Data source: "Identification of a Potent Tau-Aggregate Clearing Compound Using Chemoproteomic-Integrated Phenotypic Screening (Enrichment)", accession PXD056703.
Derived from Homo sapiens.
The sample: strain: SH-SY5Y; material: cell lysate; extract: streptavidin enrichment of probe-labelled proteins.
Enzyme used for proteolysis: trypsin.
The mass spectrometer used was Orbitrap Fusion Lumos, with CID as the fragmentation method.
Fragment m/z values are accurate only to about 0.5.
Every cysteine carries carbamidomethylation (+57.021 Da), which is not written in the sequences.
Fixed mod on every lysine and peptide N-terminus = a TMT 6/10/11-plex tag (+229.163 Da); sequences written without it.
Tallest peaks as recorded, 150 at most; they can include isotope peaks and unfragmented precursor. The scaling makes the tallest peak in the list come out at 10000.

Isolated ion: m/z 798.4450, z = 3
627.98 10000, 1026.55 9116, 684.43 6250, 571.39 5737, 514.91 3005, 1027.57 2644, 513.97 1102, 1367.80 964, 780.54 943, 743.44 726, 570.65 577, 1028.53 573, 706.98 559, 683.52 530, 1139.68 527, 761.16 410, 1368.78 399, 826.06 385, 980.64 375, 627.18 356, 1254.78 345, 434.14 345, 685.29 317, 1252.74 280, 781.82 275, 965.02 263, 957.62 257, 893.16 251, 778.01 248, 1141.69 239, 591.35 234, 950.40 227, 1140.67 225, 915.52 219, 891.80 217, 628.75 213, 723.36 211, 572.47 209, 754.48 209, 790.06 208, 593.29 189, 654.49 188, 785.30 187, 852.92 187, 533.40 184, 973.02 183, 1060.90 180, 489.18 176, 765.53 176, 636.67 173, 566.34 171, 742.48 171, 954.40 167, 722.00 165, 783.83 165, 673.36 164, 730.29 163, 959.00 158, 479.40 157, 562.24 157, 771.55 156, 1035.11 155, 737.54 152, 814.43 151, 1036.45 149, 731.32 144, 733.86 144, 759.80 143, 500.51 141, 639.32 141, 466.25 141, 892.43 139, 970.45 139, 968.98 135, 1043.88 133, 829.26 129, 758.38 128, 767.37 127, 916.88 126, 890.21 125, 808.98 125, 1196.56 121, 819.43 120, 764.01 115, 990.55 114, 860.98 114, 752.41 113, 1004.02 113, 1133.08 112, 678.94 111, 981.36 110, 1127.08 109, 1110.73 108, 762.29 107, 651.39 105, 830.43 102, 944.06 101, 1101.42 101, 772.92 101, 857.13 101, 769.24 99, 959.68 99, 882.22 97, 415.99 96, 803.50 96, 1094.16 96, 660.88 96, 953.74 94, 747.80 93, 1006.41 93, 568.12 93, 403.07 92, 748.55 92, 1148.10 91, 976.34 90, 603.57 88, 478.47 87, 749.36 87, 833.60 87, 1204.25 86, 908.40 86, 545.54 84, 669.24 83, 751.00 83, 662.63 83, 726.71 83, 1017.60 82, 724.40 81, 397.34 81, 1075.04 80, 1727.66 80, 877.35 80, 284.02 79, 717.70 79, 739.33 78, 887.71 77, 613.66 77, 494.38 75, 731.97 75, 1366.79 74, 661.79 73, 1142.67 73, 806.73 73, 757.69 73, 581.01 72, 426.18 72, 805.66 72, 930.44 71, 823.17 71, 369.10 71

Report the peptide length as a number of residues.
Residues: 19.

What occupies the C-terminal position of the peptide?
R, arginine.

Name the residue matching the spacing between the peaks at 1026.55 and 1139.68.
For a gap of 113.13, the match is leucine or isoleucine (L/I), with residue mass 113.08.

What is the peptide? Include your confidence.
DWAQVQALLLPDAPLVCVR 99%

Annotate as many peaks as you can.
434.14 [y3], 743.44 [y6], 1026.55 [y9], 513.97 [y9++], 1139.68 [y10], 1252.74 [y11], 683.52 [y12++], 957.62 [b6], 514.91 [b7++], 1141.69 [b8], 571.39 [b8++], 1254.78 [b9], 627.98 [b9++], 1367.80 [b10], 684.43 [b10++], 826.06 [b13++], 980.64 [b16++], 1027.57 [y9 M+1], 1140.67 [y10 M+1], 1142.67 [b8 M+1], 1368.78 [b10 M+1]

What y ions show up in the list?
y3, y6, y9, y10, y11 and y12.

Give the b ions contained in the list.
b6, b7, b8, b9, b10, b13 and b16.